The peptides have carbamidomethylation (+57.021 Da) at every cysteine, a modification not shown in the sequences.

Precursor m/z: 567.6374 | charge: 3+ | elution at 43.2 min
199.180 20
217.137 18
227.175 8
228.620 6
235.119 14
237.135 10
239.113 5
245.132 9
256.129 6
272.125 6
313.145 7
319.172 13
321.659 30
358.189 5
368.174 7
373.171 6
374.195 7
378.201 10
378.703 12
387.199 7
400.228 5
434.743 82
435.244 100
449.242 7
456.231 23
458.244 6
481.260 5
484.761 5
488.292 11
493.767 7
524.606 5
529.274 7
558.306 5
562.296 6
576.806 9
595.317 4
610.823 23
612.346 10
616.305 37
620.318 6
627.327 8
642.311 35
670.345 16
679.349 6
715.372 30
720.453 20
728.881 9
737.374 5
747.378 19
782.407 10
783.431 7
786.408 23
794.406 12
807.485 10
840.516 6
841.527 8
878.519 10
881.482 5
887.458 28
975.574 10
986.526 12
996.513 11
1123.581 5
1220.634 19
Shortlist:
1. IMVHPHVTAVSEQPR, probability 0.99
Mass error: +4.4 ppm
Intensity explained: 34%
Protein: Msx2-interacting protein (SPEN, Q96T58)
Position in protein: 3197-3211
Species: Homo sapiens
Precursor neutral mass: 1699.890 Da
Residues whose order the peaks leave open: Q13-R15
Marked peaks: {"616.305": "y5+", "715.372": "b6+", "887.458": "y8+", "786.408": "y7+", "610.823": "y11++", "1220.634": "y11+", "217.137": "a2+", "670.345": "y12-H2O++", "794.406": "y14++", "986.526": "b9+", "245.132": "b2+", "728.881": "y13++", "529.274": "y4+", "493.767": "b9++", "368.174": "internal MVH", "449.242": "b8-H2O++", "458.244": "b8++", "562.296": "y10++", "679.349": "y12++", "484.761": "b9-H2O++", "1123.581": "y10+", "481.260": "b4+", "358.189": "b6++", "400.228": "y3+"}

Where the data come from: The biological source of the sample is Homo sapiens. The proteins underwent trypsin digestion. Fragmentation type: HCD.